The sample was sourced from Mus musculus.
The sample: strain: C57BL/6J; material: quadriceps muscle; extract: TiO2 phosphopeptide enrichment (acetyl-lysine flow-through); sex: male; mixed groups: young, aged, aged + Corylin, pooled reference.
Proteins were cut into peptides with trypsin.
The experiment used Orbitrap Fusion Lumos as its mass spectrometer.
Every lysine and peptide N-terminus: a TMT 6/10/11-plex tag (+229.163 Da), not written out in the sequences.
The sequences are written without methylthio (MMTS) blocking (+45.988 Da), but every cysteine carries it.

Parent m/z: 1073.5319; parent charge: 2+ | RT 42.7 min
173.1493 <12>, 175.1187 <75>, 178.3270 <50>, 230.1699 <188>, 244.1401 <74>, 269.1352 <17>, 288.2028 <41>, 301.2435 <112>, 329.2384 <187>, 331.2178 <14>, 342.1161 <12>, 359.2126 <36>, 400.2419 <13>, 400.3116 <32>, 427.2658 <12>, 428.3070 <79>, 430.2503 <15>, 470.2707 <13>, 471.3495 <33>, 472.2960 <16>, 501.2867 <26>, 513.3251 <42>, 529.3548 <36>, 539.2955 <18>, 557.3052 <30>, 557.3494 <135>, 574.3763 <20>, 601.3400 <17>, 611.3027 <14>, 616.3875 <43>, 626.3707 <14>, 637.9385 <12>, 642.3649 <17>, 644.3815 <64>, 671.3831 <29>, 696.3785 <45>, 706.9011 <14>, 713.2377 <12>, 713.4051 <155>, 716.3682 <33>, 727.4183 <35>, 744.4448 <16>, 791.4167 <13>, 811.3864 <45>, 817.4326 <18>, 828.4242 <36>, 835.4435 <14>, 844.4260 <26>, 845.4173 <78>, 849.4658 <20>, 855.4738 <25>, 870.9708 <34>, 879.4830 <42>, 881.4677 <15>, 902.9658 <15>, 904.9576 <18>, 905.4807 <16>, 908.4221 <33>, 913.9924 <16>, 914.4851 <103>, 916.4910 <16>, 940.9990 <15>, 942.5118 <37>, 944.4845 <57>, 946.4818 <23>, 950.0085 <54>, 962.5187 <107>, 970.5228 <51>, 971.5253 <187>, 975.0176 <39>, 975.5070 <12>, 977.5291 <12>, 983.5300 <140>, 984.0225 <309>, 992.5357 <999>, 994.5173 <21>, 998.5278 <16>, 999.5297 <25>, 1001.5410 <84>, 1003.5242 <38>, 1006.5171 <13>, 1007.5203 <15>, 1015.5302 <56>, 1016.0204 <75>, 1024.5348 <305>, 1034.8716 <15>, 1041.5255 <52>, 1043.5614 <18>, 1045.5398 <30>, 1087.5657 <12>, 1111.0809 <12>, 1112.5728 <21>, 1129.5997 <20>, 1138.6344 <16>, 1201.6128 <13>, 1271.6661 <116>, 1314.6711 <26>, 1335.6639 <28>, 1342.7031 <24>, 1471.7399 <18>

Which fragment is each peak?
y1 +R: 175.1187
y2 +S[+79.9663]: 342.1161
y4 +IR: 611.3027
y6 +AE: 811.3864
b1 +V: 329.2384
b2 +V: 428.3070
b3 +E: 557.3494
b4 +S: 644.3815
b5 +M[+15.9949]: 791.4167
b10: 1335.6639
b14++: 902.9658
y2-H3PO4: 244.1401
y3-H3PO4: 400.2419
y4-H3PO4: 513.3251
y5-H3PO4: 642.3649
y6-H3PO4: 713.4051
y7-H3PO4: 828.4242
y10-H3PO4: 1129.5997
b4-H2O: 626.3707
b5-CH4SO: 727.4183
b6-CH4SO: 855.4738
b7-CH4SO: 942.5118
b8-CH4SO: 1043.5614
b10-CH4SO: 1271.6661
b11-CH4SO: 1342.7031
b12-CH4SO: 1471.7399
a1: 301.2435
a2: 400.3116
a3: 529.3548
a4: 616.3875
precursor-H3PO4++: 1024.5348
precursor-CH4SO++: 1041.5255
internal AEIR: 470.2707
intact tag: 230.1699

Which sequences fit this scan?
- VVESM[+15.9949]QSTLDAEIRS[+79.9663]R (confidence 0.90)

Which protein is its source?
Myosin-2 (Myh2, G3UW82), residues 1600 to 1615; it is shared, with other genes numbering 3.